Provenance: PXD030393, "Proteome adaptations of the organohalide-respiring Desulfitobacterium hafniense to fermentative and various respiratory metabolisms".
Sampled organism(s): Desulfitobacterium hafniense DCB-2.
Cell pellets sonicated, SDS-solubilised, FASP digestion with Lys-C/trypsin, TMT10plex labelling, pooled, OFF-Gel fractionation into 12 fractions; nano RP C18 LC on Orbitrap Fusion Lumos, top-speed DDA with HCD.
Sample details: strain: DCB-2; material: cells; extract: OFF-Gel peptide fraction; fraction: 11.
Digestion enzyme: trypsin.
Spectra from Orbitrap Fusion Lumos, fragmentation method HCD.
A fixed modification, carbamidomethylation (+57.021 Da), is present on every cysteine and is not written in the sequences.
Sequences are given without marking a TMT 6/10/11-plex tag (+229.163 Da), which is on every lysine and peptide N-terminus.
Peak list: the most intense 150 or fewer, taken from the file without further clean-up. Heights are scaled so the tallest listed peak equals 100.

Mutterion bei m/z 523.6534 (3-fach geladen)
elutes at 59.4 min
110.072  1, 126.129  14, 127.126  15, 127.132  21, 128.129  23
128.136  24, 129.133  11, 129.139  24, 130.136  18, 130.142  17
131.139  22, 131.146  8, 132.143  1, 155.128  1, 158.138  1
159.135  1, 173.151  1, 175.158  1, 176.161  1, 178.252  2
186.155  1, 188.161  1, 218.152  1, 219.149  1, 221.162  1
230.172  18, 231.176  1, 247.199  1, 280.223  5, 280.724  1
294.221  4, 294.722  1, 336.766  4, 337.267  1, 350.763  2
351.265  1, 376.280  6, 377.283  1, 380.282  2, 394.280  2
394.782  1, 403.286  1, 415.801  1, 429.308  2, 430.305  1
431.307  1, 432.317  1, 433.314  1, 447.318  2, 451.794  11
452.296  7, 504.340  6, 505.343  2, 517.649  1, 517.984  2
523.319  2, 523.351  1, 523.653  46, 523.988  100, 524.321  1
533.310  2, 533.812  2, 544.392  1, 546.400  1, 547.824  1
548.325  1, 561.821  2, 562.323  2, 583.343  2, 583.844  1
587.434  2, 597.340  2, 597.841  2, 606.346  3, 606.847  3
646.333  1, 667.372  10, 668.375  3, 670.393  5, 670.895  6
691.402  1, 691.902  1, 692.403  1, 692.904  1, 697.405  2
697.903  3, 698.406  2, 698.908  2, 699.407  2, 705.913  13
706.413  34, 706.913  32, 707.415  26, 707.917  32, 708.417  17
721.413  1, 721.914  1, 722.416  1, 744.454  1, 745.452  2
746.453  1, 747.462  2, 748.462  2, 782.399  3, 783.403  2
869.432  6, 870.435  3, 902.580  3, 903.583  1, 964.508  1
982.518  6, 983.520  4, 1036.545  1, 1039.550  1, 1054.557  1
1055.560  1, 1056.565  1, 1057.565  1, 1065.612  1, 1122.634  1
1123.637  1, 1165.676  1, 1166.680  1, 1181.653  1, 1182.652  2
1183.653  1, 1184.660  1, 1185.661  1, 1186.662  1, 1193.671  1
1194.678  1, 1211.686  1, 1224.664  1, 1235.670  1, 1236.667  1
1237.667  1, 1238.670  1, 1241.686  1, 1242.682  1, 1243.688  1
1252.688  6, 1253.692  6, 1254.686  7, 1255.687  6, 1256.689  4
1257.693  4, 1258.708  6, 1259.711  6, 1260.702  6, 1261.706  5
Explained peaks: 376.280 is y1, 447.318 is y2, 504.340 is y3, 667.372 is y4, 782.399 is y5, 869.432 is y6, 982.518 is y7, 587.434 is b1, 294.221 is b1^2+, 350.763 is b2^2+, 394.280 is b3^2+, 902.580 is b4, 451.794 is b4^2+, 1065.612 is b5, 533.310 is b5^2+, 1122.634 is b6, 561.821 is b6^2+, 1193.671 is b7, 597.340 is b7^2+, 429.308 is y2-18, 964.508 is y7-18, 1165.676 is a7, 517.649 is p-18^3+, 523.653 is p^3+, 230.172 is tag ion, 126.129 is reporter ion, 127.126 is reporter ion, 127.132 is reporter ion, 128.129 is reporter ion, 128.136 is reporter ion, 129.133 is reporter ion, 129.139 is reporter ion, 130.136 is reporter ion, 130.142 is reporter ion, 131.139 is reporter ion, 131.146 is reporter ion, 132.143 is reporter ion isotope, 231.176 is tag ion isotope, 294.722 is b1^2+ isotope, 351.265 is b2^2+ isotope, 377.283 is y1 isotope, 394.782 is b3^2+ isotope, 452.296 is b4^2+ isotope, 505.343 is y3 isotope, 533.812 is b5^2+ isotope, 562.323 is b6^2+ isotope, 597.841 is b7^2+ isotope, 668.375 is y4 isotope, 783.403 is y5 isotope, 870.435 is y6 isotope, 903.583 is b4 isotope, 983.520 is y7 isotope, 1123.637 is b6 isotope, 1166.680 is a7 isotope, 1194.678 is b7 isotope
Candidate peptides: {"KLSDM(diox)GAK": "90%"}
PTMs: dioxidation on M5 | Calculated monoisotopic mass: 1567.9212 Da | Bond coverage: 7 of 7 | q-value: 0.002 | Protein match: pyridoxal kinase (Dhaf_2653, B8FW67) | Measured neutral mass: 1567.938 Da | Residues the ladder does not order: none